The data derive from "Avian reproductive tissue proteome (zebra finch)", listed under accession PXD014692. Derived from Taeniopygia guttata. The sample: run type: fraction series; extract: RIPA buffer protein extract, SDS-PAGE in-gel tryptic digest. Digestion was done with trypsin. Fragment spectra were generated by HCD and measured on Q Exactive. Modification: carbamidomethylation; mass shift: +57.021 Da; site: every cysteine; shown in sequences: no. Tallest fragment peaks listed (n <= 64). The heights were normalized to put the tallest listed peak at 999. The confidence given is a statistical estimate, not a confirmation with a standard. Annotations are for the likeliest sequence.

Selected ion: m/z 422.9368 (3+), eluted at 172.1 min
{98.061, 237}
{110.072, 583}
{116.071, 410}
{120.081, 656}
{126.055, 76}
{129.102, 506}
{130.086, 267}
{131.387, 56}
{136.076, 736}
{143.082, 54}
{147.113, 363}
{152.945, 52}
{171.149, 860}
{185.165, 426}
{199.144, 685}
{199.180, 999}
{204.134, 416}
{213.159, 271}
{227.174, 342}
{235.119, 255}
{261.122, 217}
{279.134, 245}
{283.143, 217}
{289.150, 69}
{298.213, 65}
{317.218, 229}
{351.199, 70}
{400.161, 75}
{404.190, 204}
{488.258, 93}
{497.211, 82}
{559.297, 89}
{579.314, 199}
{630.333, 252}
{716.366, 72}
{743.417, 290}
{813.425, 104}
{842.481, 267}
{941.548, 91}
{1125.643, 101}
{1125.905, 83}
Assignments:
* 110.072 = imm H
* 120.081 = imm F
* 129.102 = y1-H2O+
* 130.086 = y1-NH3+
* 143.082 = internal AA
* 147.113 = y1+
* 171.149 = internal VV-CO
* 185.165 = internal LV-CO
* 199.144 = internal VV
* 199.180 = a2+
* 204.134 = y2+
* 213.159 = internal LV
* 227.174 = b2+
* 298.213 = internal VVV
* 351.199 = y3+
* 488.258 = y4+
* 559.297 = y5+
* 630.333 = y6+
* 743.417 = y7+
* 842.481 = y8+
* 941.548 = y9+
Peptide: ILVVVLAAHFGK - 0.99
Modifications: none
Calculated mass: 1265.7860 Da
Matched intensity: 67%
Cleavages seen: 10 of 11
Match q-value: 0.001